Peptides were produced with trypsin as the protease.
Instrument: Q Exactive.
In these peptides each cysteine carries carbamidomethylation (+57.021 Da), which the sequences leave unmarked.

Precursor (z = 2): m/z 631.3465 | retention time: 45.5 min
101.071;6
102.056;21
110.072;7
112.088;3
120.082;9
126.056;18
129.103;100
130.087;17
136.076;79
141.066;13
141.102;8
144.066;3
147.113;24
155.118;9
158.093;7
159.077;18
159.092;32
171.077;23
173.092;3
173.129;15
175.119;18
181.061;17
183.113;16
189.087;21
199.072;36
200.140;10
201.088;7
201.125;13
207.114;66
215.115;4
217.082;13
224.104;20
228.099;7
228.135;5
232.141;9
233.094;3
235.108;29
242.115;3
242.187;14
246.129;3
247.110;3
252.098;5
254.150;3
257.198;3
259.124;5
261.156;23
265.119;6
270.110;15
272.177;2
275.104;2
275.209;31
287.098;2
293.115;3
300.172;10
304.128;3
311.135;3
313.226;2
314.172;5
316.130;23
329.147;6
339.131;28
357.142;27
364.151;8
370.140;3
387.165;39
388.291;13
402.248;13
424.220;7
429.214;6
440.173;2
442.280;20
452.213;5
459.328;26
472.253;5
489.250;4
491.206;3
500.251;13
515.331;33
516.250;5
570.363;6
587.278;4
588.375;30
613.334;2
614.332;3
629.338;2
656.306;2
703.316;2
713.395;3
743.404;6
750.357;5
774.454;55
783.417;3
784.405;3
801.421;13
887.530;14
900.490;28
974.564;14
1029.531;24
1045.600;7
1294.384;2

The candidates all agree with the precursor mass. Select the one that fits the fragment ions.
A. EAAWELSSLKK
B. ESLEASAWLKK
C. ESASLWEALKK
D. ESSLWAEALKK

C
Counting the matched b and y ions gives 4 for A, 6 for B, 10 for C and 7 for D.

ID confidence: 0.99
Peak labels:
m/z 102.056: a1
m/z 129.103: y1-H2O
m/z 130.087: y1-NH3
m/z 147.113: y1
m/z 159.092: W immonium
m/z 189.087: a2
m/z 199.072: b2-H2O
m/z 217.082: b2
m/z 257.198: y2-H2O
m/z 270.110: b3-H2O
m/z 275.209: y2
m/z 313.226: int(ALK)
m/z 314.172: int(EAL)
m/z 357.142: b4-H2O
m/z 387.165: int(WEA)
m/z 388.291: y3
m/z 429.214: int(LWE)
m/z 459.328: y4
m/z 500.251: int(LWEA)
m/z 570.363: y5-H2O
m/z 588.375: y5
m/z 656.306: b6-H2O
m/z 774.454: y6
m/z 887.530: y7
m/z 974.564: y8
m/z 1045.600: y9